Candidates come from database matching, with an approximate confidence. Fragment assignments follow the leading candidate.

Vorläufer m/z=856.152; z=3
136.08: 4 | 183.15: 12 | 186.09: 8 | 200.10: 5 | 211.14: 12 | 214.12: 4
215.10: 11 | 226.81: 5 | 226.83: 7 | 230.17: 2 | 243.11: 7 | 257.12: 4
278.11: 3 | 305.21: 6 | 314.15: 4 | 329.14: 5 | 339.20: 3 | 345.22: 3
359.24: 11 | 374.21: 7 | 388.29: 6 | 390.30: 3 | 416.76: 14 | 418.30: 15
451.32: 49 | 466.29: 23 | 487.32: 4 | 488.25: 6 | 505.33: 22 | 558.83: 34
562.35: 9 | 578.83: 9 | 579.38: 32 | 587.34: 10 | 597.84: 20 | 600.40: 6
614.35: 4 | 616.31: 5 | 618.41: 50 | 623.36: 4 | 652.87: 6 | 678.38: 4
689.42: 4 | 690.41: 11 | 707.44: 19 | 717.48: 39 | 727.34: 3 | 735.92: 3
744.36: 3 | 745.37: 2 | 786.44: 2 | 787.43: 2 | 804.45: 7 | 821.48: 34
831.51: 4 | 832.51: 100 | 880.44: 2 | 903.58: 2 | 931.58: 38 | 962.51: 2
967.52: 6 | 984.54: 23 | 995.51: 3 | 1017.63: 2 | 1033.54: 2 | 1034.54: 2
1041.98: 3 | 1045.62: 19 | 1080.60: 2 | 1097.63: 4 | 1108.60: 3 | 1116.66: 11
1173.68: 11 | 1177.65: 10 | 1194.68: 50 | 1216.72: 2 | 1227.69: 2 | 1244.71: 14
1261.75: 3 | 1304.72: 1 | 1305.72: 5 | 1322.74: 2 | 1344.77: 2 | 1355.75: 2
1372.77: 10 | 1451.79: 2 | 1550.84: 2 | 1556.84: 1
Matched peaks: y1+ +K[+304.2071] at 451.32; y2+ +Q at 579.38; y3+ +Q at 707.44; y4+ +N at 821.48; y5+ +Y at 984.54; y6+ +L at 1097.63; y7+ +P at 1194.68; y7++ at 597.84; y8+ +Q at 1322.74; b1+ +[+304.2071]-L at 418.30; b2+ +S at 505.33; b3+ +I at 618.41; b4+ +V at 717.48; b5+ +D at 832.51; b6+ +V at 931.58; b7+ +N at 1045.62; b8+ +A at 1116.66; b9+ +G at 1173.68; b10+ +A at 1244.71; b11+ +Q at 1372.77; y2-NH3+ at 562.35; y3-H2O+ at 689.42; y3-NH3+ at 690.41; y4-NH3+ at 804.45; y5-NH3+ at 967.52; y6-NH3+ at 1080.60; y7-NH3+ at 1177.65; y8-NH3+ at 1305.72; b2-H2O+ at 487.32; b3-H2O+ at 600.40; b10-NH3+ at 1227.69; b11-NH3+ at 1355.75; a1+ at 390.30; a6+ at 903.58; a7+ at 1017.63; a10+ at 1216.72; a11+ at 1344.77; PL-CO internal at 183.15; NA internal at 186.09; AQ internal at 200.10; PL internal at 211.14; VN internal at 214.12; VD internal at 215.10; NQ internal at 243.11; QQ internal at 257.12; YN internal at 278.11; NAGA internal at 314.15; DVN internal at 329.14; QPL internal at 339.20; PLY internal at 374.21; PLYN internal at 488.25; PLYNQ internal at 616.31; imm(Y) at 136.08; intact tag at 305.21
Best candidate: [+304.2071]-LSIVDVNAGAQPLYNQQK[+304.2071], 99%
Modified residues: a TMTpro tag on the N-terminus and a TMTpro tag on K18
Molecular formula: C102[13C]14H190N26[15N]4O34
Calculated mass: 2565.4412 Da
Share of listed intensity explained: 80%
Cleavages seen: 17 of 17
Measured neutral mass: 2565.434 Da
Order not fixed by the main ion series: none

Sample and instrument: The proteins had been digested by trypsin. Recorded on Orbitrap Fusion Lumos.